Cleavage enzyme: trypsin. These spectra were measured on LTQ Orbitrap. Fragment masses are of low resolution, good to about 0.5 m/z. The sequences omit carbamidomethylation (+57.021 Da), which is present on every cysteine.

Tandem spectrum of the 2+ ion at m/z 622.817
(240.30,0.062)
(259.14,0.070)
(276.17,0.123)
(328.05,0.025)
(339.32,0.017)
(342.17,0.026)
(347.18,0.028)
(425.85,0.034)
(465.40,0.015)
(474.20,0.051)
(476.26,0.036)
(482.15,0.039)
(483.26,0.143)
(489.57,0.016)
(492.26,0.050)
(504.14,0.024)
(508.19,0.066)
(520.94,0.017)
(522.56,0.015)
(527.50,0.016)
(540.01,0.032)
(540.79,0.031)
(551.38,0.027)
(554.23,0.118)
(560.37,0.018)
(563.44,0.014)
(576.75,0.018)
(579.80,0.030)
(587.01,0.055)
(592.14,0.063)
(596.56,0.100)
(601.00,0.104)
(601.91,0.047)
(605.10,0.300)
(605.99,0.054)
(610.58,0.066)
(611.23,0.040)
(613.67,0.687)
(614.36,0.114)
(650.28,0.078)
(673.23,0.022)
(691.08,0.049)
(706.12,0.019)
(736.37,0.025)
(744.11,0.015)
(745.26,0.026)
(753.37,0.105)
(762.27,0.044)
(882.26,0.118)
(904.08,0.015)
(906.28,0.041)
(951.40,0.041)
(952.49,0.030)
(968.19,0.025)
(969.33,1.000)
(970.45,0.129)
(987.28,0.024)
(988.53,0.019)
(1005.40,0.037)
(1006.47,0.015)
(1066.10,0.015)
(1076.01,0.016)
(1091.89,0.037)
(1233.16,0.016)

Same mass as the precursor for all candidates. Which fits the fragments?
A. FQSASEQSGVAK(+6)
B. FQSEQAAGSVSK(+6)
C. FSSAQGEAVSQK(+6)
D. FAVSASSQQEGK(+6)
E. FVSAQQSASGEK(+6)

The answer is FQSEQAAGSVSK(+6), option B. b and y ions with a match: 5 for A, 14 for B, 1 for C, 6 for D and 3 for E.

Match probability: 0.99
What each peak is: 240.30 y2 | 483.26 y5 | 554.23 y6 | 753.37 y8 | 882.26 y9 | 969.33 y10 | 276.17 b2 | 492.26 b4 | 691.08 b6 | 762.27 b7 | 906.28 b9 | 1005.40 b10 | 736.37 y8-NH3 | 951.40 y10-H2O | 259.14 b2-NH3 | 474.20 b4-H2O | 673.23 b6-H2O | 745.26 b7-NH3 | 987.28 b10-H2O | 592.14 a5 | 613.67 p-H2O 2+ | 970.45 y10 isotope | 1006.47 b10 isotope